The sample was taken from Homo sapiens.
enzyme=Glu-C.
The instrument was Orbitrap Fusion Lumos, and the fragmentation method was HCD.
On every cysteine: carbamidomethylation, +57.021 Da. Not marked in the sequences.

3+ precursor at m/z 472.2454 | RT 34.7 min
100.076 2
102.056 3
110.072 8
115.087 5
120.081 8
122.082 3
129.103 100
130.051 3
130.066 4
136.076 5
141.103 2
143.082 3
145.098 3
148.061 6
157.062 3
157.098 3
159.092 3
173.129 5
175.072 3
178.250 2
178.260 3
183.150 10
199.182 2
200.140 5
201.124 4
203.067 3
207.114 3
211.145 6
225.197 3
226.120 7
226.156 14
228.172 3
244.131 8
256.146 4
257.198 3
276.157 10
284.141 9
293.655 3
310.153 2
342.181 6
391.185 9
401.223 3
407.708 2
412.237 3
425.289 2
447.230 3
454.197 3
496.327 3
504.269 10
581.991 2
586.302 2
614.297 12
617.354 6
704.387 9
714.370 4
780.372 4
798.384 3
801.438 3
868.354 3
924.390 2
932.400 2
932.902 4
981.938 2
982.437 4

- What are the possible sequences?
  SDKPWPSLLDKE (near certain, 99%)

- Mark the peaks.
  102.056 is E immonium, 130.051 is y1-H2O, 148.061 is y1, 159.092 is W immonium, 175.072 is a2, 203.067 is b2, 276.157 is y2, 391.185 is y3, 401.223 is y7²⁺, 412.237 is internal-KPW, 447.230 is b8-H2O²⁺, 504.269 is y4, 586.302 is a5, 614.297 is b5, 617.354 is y5, 704.387 is y6, 780.372 is b7-H2O, 798.384 is b7, 801.438 is y7

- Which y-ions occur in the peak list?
  y1, y2, y3, y4, y5, y6 and y7.

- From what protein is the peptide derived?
  NF-kappa-B-activating protein (NKAP, Q8N5F7), residues 110 to 121.

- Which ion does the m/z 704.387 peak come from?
  The peak at m/z 704.387 belongs to y6, i.e. the last 6 residues (SLLDKE), charge 1+.

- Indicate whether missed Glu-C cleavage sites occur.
  None were missed.